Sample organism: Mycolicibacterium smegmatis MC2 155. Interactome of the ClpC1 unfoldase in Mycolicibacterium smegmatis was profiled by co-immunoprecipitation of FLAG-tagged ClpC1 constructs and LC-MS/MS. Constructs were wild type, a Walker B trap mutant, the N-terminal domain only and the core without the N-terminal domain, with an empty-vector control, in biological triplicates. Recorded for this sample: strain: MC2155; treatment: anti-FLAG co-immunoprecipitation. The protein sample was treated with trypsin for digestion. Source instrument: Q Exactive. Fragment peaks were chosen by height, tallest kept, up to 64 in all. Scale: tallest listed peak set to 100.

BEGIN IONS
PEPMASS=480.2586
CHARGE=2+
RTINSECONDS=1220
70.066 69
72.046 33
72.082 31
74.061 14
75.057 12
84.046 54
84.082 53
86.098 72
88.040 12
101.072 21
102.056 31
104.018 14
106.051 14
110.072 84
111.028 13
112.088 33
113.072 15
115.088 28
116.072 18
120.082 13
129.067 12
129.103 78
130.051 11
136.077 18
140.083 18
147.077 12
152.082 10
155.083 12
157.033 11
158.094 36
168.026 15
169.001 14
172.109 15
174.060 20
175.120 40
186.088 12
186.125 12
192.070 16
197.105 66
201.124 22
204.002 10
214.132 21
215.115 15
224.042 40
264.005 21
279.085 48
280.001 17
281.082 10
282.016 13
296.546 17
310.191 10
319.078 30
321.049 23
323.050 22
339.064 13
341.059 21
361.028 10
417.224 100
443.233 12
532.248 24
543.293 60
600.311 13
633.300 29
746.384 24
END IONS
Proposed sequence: GRLTDGQGR
Confidence in the match: 99%
Modified residues: none
Chemical formula: C37H66N16O14
Theoretical neutral mass: 958.4944 Da
Error: +8.5 ppm
Share of listed intensity explained: 39%
Neutral mass: 958.503 Da
Specificity: one end was not made by the enzyme
Fragment assignments: 74.061 [imm. T], 84.046 [imm. Q-NH3], 86.098 [imm. L/I], 88.040 [imm. D], 101.072 [imm. Q], 112.088 [imm. R-NH3], 158.094 [y1-NH3], 175.120 [y1], 197.105 [b2-NH3], 214.132 [b2], 215.115 [y2-NH3], 310.191 [b3-NH3], 417.224 [y4], 443.233 [y8-NH3^2+], 532.248 [y5], 543.293 [b5], 600.311 [b6], 633.300 [y6], 746.384 [y7]